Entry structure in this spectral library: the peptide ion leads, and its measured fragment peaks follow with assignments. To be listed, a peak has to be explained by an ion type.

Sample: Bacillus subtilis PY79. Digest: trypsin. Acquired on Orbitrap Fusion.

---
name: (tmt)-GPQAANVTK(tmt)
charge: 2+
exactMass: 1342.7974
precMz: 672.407
ms2:
  230.171: 23  # whole tag
  259.197: 2  # a1
  287.192: 7  # b1
  297.157: 1  # int PQA
  376.277: 9  # y1
  384.245: 1  # b2
  477.325: 8  # y2
  484.309: 4  # a3
  512.305: 6  # b3
  555.347: 4  # a4
  576.395: 4  # y3
  583.342: 9  # b4
  626.385: 3  # a5
  654.380: 10  # b5
  690.437: 6  # y4
  761.474: 6  # y5
  768.422: 14  # b6
  832.512: 6  # y6
  839.493: 2  # a7
  867.492: 8  # b7
  951.519: 1  # b8-NH3
  960.568: 1  # y7
  968.541: 3  # b8
  1057.623: 6  # y8
  1343.811: 100  # precursor
Match confidence: high, 99%

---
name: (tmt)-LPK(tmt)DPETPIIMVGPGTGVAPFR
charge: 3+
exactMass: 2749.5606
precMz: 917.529
ms2:
  120.081: 8  # imm(F)
  175.119: 13  # y1
  230.171: 83  # whole tag
  315.260: 17  # a1
  343.255: 17  # b1
  402.215: 7  # y3-NH3
  419.241: 5  # y3
  569.850: 13  # b6++
  570.348: 21  # int PK(tmt)D
  611.366: 10  # b7-H2O++
  804.441: 5  # y8
  901.491: 18  # y9
  912.594: 100  # b4
  958.515: 34  # y10
  1057.584: 17  # y11
  1188.624: 21  # y12
  1239.739: 17  # b7
  1301.708: 12  # y13
  1421.880: 19  # a9
  1449.877: 27  # b9
  1511.847: 9  # y15
  1562.964: 18  # b10
  2408.340: 6  # y21
Match confidence: high, 99%